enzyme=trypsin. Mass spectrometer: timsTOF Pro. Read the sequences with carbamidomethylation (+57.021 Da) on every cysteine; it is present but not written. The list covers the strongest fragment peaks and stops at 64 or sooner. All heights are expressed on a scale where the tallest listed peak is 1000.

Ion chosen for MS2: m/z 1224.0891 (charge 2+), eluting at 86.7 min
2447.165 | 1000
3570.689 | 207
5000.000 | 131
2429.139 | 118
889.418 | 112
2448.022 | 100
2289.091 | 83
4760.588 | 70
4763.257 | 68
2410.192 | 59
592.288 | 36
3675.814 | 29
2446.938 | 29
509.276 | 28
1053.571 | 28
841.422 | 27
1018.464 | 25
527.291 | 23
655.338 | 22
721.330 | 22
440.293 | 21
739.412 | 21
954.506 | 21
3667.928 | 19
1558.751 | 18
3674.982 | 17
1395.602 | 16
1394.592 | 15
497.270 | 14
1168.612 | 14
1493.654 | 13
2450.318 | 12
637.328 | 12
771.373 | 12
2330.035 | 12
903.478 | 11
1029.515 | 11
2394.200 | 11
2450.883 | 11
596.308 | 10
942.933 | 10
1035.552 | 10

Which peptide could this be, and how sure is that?
ASPATVQWLVDNFEPAEGCSLR
Match probability: 0.99

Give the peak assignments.
ion	m/z
parent	2447.165
y_8	889.418
y_20	2289.091
y_5	592.288
b_6-H2O	509.276
b_10	1053.571
b_8	841.422
y_9	1018.464
b_6	527.291
b_7	655.338
y_6	721.330
b_9	954.506
b_14	1558.751
y_12 M+1	1395.602
y_12	1394.592
PATVQ internal	497.270
b_11	1168.612
y_13	1493.654
b_7-H2O	637.328
b_10-H2O	1035.552

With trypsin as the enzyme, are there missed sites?
None were missed.